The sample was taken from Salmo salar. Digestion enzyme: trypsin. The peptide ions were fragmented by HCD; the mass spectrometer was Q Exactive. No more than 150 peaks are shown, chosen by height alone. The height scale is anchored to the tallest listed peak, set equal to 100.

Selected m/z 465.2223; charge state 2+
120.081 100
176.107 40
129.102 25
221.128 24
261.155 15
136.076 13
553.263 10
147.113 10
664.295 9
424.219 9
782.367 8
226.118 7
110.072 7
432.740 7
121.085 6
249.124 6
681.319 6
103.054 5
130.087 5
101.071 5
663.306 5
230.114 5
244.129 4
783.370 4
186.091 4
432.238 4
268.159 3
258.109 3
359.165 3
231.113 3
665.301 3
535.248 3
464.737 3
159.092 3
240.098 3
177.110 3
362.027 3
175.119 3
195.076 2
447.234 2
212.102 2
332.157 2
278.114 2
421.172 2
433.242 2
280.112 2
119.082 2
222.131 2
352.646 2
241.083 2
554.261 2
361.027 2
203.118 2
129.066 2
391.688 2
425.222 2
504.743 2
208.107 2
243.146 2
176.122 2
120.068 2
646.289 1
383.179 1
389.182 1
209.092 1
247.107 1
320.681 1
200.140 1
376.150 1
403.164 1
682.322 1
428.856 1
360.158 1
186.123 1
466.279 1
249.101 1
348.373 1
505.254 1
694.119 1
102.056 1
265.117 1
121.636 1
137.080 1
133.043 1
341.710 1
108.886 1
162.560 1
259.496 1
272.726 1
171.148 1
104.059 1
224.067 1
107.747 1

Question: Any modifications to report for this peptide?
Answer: None.

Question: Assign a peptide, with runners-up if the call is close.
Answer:
#1 FTQEYNK 99%

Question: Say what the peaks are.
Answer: 101.07 imm. Q, 102.06 imm. E, 120.08 imm. F, 121.09 imm. F M+1, 129.10 y1-H2O, 130.09 y1-NH3, 136.08 imm. Y, 137.08 imm. Y M+1, 147.11 y1, 212.10 internal-TQ-H2O, 221.13 a2, 222.13 a2 M+1, 230.11 internal-TQ, 231.11 b2-H2O, 240.10 internal-QE-H2O, 243.15 y2-H2O, 244.13 y2-NH3, 249.12 b2, 258.11 internal-QE, 261.16 y2, 278.11 internal-YN, 332.16 y5-H2O^2, 360.16 b3-NH3, 391.69 y6^2, 403.16 internal-QEY-H2O, 421.17 internal-QEY, 424.22 y3, 425.22 y3 M+1, 535.25 y4-H2O, 553.26 y4, 554.26 y4 M+1, 663.31 y5-H2O, 664.30 y5-NH3, 665.30 y5-NH3 M+1, 681.32 y5, 682.32 y5 M+1, 782.37 y6, 783.37 y6 M+1

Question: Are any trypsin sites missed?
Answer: None.